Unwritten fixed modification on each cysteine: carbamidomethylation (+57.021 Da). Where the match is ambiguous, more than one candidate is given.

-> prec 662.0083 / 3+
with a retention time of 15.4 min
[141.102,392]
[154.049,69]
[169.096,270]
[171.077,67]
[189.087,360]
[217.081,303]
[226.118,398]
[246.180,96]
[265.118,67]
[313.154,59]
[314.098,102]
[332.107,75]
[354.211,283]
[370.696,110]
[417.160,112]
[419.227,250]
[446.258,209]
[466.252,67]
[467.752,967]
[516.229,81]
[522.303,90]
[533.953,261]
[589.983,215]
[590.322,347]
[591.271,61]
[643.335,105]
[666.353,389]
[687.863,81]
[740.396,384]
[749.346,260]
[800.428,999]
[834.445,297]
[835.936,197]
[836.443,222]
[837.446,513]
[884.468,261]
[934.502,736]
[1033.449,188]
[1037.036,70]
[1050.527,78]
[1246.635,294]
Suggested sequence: SEPAPQKPSQPPPPAAAADK - 0.90
PTMs: none | Chemical formula: C87H138N24O29 | Theoretical neutral mass: 1983.0062 Da | Precursor mass error: -1.6 ppm | Intensity explained: 79% | Order not shown by the fragments: S1-E2, P5-Q6, P8-Q10, P14-K20
Peak annotations: 141.102 is PA-CO internal, 169.096 is PA internal, 189.087 is a2, 217.081 is b2, 226.118 is PQ internal, 354.211 is PQK internal, 370.696 is y8²⁺, 419.227 is y9²⁺, 467.752 is y10²⁺, 522.303 is PAPQK internal, 589.983 is y18³⁺, 590.322 is y18³⁺ 13C, 643.335 is y7, 666.353 is PQKPSQ internal, 687.863 is y14²⁺, 740.396 is y8, 800.428 is y16²⁺, 835.936 is y17²⁺, 836.443 is y17²⁺ 13C, 837.446 is y9, 884.468 is y18²⁺, 934.502 is y10, 1050.527 is b10, 1246.635 is y13

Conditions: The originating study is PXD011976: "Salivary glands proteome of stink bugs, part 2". This one is from Nezara viridula. Experimental condition: material: salivary glands; sex and stage: mature female; extract: soluble protein extract, trypsin digest. Enzyme: trypsin. Note that the instrument was Q Exactive Plus.